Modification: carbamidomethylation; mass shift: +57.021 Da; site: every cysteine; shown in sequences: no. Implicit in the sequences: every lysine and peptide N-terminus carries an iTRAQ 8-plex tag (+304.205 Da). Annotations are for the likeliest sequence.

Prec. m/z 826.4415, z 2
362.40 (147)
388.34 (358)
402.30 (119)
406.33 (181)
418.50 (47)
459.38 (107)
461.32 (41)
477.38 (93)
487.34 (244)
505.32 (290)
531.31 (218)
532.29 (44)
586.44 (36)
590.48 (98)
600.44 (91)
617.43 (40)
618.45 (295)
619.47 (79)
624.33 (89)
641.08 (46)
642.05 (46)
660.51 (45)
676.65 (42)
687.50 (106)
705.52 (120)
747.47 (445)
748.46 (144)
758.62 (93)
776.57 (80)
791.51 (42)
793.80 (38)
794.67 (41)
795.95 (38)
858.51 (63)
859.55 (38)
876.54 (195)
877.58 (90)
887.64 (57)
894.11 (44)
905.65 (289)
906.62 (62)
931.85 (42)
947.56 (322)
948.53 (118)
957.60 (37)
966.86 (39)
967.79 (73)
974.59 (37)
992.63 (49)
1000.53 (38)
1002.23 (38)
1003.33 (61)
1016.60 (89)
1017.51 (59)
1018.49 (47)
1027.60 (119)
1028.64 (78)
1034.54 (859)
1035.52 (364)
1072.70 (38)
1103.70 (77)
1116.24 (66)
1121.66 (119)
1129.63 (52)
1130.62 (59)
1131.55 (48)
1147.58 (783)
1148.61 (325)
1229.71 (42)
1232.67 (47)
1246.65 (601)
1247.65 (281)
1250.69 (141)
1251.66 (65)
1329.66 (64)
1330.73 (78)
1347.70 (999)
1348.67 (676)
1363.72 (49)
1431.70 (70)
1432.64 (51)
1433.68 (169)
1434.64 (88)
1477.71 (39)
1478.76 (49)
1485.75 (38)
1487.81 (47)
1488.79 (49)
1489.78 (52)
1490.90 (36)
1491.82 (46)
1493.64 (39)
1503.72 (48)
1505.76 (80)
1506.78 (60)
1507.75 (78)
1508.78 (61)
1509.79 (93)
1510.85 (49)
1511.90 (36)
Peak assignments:
y3 +LNR 402.30
y4 +E 531.31
y5 +E 660.51
y6 +S 747.47
y7 +E 876.54
y8 +A 947.56
y9 +S 1034.54
y10 +L 1147.58
y11 +V 1246.65
b1 +T 406.33
b2 +V 505.32
b3 +L 618.45
b4 +S 705.52
b5 +A 776.57
b6 +E 905.65
b7 +S 992.63
b8 +E 1121.66
b9 +E 1250.69
b10 +L 1363.72
y7-H2O 858.51
y9-H2O 1016.60
y10-H2O 1129.63
y10-NH3 1130.62
y11-NH3 1229.71
b2-H2O 487.34
b3-H2O 600.44
b4-H2O 687.50
b5-H2O 758.62
b6-H2O 887.64
b7-H2O 974.59
b8-H2O 1103.70
b9-H2O 1232.67
a2 477.38
a3 590.48
y4+i 532.29
b3+i 619.47
y6+i 748.46
y7-H2O+i 859.55
y7+i 877.58
b6+i 906.62
y8+i 948.53
y9+i 1035.52
y10-NH3+i 1131.55
y10+i 1148.61
y11+i 1247.65
b9+i 1251.66
Leading candidate: TVLSAESEELNR (0.99)
Mods: only the fixed ones | Matched intensity: 62% | Bond coverage: 10 of 11 | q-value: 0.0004 | Observed mass: 1650.868 Da | Stretches of unproven order: N11-R12

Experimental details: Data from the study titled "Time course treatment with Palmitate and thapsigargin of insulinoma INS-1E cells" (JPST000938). Source organism: Rattus rattus. Conditions of this sample: material: INS-1E insulinoma cells; strain: INS-1E. Digestion: trypsin. Precursors were fragmented using CID; instrument: LTQ Orbitrap Velos. Fragment masses are of low resolution, good to about 0.5 m/z.